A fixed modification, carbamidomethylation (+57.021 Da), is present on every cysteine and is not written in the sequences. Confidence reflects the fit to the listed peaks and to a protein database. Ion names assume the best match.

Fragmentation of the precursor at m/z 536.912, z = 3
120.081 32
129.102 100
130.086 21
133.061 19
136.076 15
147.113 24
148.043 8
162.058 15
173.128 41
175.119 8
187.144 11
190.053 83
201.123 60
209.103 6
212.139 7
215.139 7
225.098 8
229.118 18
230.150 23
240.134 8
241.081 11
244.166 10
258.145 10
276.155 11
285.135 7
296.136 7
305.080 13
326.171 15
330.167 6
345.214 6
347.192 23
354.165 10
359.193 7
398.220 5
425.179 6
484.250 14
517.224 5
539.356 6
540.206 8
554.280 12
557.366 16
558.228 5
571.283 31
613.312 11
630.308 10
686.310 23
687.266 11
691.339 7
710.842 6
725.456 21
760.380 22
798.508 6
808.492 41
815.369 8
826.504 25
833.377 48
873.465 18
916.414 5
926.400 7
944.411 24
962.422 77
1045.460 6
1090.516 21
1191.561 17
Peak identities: 147.113 y1; 276.155 y2; 347.192 y3; 484.250 y4; 571.283 y5; 686.310 y6; 833.377 y7; 962.422 y8; 1090.516 y9; 1191.561 y10; 190.053 b1; 305.080 b2; 129.102 y1-H2O; 130.086 y1-NH3; 258.145 y2-H2O; 330.167 y3-NH3; 815.369 y7-H2O; 944.411 y8-H2O; 241.081 b2-CH4SO; 354.165 b3-CH4SO; 162.058 a1; 187.144 IT-CO internal; 209.103 HA internal; 212.139 TK-H2O internal; 215.139 IT internal; 225.098 SH internal; 229.118 DI internal; 230.150 TK internal; 296.136 SHA internal; 359.193 TKE internal; 425.179 SHAE internal; 120.081 imm(F)
Best hit: [Acetyl]-M[Oxidation]DITKEFDSHAEK (secure, 99%)
Elemental formula: C68H105N17O26S
Theoretical neutral mass: 1607.7137 Da
Intensity explained: 61%
Backbone bonds with an ion: 12 of 12
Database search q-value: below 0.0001
Protein: ACB domain-containing protein (A0A5K4F4D1)
Residues: 1-13
Residues whose order the peaks leave open: none
Likely interfering peptide: SIIFHMTPK (2+, m/z 537.29): 201.123 b2; 244.166 y2; 345.214 y3; 613.312 y5; 760.380 y6; 873.465 y7

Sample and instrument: Sample organism: Schistosoma mansoni. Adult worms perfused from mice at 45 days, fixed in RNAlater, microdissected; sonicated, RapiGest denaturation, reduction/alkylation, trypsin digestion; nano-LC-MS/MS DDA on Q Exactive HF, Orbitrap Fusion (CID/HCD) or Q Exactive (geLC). The sample: material: esophageal fragment; time: adult, 45 days after mouse infection. Digestion: trypsin.